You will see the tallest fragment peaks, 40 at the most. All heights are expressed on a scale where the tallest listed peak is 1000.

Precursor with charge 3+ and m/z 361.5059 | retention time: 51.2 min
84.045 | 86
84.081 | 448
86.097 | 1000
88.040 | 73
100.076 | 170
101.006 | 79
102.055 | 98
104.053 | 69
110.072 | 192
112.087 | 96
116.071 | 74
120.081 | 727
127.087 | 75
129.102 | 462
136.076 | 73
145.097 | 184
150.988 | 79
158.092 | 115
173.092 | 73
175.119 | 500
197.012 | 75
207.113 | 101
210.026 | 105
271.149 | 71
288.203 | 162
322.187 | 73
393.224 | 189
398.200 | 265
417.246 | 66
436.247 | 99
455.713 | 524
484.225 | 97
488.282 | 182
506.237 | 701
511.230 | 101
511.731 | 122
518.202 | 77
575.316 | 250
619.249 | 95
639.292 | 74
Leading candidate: ATDRMDAFR (confidence 99%)
Chemical formula: C44H71N15O15S | Calculated monoisotopic mass: 1081.4975 Da | Bond coverage: 7 of 8 | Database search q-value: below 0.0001 | Protein match: Small ribosomal subunit protein uS5m (MRPS5, P82675) | Organism: Homo sapiens | Residues whose order the peaks leave open: M5-D6
Assignments: 88.040 = imm. D | 104.053 = imm. M | 112.087 = imm. R-NH3 | 120.081 = imm. F | 145.097 = a2 | 158.092 = y1-NH3 | 173.092 = b2 | 175.119 = y1 | 322.187 = y2 | 393.224 = y3 | 398.200 = y6++ | 455.713 = y7++ | 506.237 = y8++ | 518.202 = int(DRMD) | 639.292 = y5

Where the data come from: The study's record names Homo sapiens and Mus musculus. The proteins were cleaved with trypsin. Instrument used: Q Exactive.